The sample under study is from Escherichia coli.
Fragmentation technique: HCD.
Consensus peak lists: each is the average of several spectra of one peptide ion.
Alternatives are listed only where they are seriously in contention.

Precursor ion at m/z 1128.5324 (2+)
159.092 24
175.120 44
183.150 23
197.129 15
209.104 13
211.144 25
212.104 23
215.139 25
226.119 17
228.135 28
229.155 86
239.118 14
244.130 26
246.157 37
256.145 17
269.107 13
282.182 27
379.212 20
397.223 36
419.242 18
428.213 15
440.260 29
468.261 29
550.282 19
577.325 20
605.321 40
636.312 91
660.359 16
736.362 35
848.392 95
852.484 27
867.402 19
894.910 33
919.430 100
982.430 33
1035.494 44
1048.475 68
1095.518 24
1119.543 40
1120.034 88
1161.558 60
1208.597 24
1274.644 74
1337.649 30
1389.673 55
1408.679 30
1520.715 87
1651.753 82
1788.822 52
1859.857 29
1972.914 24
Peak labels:
175.120	y1 +R
246.157	y2 +A
636.312	y5 +FNE
848.392	y7 +PD
919.430	y8 +A
1048.475	y9 +E
1161.558	y10 +L
1274.644	y11 +L
1389.673	y12 +D
1520.715	y13 +M
1651.753	y14 +M
1788.822	y15 +H
894.910	y15^2
1859.857	y16 +A
1035.494	y18^2 +PL
397.223	b3 +WPL
468.261	b4 +A
605.321	b5 +H
736.362	b6 +M
867.402	b7 +M
982.430	b8 +D
1095.518	b9 +L
1208.597	b10 +L
1337.649	b11 +E
1408.679	b12 +A
379.212	b3-H2O
256.145	a2
440.260	a4
577.325	a5
1120.034	prec-NH3^2
183.150	int. PL-CO
209.104	int. AH
211.144	int. PL
269.107	int. HM
282.182	int. PLA
419.242	int. PLAH
550.282	int. PLAHM
159.092	immonium W
Likeliest peptide: WPLAHMMDLLEAPDFNEAR
Reliability: almost certain, 99%
Monoisotopic mass: 2255.0503 Da
Share of listed intensity explained: 82%
Bond coverage: 14 of 18
Order taken from the database: P2-L3, P13-D14, F15-E17